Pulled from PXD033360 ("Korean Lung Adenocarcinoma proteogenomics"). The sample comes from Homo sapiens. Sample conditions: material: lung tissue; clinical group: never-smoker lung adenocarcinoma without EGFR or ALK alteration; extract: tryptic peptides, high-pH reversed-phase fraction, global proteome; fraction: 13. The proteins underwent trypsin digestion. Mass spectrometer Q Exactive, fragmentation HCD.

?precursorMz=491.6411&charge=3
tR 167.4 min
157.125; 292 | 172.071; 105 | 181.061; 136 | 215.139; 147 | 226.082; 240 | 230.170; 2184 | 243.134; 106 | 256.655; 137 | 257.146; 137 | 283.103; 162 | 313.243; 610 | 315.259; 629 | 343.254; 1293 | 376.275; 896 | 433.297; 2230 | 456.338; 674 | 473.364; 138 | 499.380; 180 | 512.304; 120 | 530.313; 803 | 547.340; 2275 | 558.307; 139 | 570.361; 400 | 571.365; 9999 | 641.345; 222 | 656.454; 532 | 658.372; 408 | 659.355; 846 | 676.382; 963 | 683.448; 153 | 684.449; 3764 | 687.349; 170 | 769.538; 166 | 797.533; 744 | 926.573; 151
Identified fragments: 571.365 = b3; 684.449 = b4; 547.340 = y3; 433.297 = y2; 230.170 = intact tag; 343.254 = b1; 676.382 = y4; 376.275 = y1; 659.355 = y4-NH3; 530.313 = y3-NH3; 797.533 = b5; 456.338 = b2; 315.259 = a1; 656.454 = a4; 658.372 = y4-H2O; 769.538 = a5; 926.573 = b6; 215.139 = int. LE-CO; 243.134 = int. LE; 172.071 = int. NG
Assignment: (tmt)-IIDLLENGK(tmt) - 0.99
Modifications: a TMT 6/10/11-plex tag on the N-terminus and a TMT 6/10/11-plex tag on K9
Chemical formula: C61[13C]8H119N13[15N]2O19
Monoisotopic mass: 1471.9016 Da
Precursor error: -0.1 ppm
Intensity explained: 90%
Measured neutral mass: 1471.901 Da